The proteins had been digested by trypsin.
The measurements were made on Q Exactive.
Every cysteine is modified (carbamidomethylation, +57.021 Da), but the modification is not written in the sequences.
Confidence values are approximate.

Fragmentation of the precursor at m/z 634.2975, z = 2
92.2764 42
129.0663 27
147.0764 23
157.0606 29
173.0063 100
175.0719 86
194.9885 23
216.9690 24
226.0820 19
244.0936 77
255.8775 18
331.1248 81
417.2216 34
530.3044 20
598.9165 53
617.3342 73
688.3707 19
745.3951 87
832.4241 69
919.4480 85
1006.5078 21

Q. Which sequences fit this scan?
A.
* SSSSSSGASLNQR (0.99)

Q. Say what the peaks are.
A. 129.07 -> internal GA, 147.08 -> a_2, 157.06 -> b_2-H2O, 175.07 -> b_2, 244.09 -> b_3-H2O, 331.12 -> b_4-H2O, 417.22 -> y_3, 530.30 -> y_4, 617.33 -> y_5, 688.37 -> y_6, 745.40 -> y_7, 832.42 -> y_8, 919.45 -> y_9, 1006.51 -> y_10

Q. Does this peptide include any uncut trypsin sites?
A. No.

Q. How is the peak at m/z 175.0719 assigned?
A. Identity of m/z 175.0719: b_2 - the first 2 residues (SS), charge 1+.